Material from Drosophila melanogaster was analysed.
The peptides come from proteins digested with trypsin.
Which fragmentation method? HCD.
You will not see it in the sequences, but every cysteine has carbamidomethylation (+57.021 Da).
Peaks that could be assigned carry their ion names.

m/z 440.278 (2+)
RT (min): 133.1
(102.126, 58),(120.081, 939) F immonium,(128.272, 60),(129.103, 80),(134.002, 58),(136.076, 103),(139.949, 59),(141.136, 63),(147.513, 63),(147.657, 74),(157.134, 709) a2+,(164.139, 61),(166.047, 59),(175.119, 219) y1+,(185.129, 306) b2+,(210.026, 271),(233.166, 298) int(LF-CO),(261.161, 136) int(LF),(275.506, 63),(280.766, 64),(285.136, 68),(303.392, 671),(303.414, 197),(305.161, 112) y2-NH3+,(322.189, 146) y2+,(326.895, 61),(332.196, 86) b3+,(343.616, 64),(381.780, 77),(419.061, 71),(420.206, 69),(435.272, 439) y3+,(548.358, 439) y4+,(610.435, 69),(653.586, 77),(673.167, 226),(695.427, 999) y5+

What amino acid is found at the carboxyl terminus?
Arginine, i.e. R.

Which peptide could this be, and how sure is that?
{"ALFIIFR": "99%"}

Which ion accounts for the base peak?
For m/z 695.427, the assignment is y5+: the last 5 residues (FIIFR), charge 1+.

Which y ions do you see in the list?
y1, y2, y3, y4 and y5.

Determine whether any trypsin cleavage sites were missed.
None present.

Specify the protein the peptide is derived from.
glutathione transferase (GstT3, E1JJS1), residues 58 to 64; the same sequence is also encoded elsewhere (other genes: 1).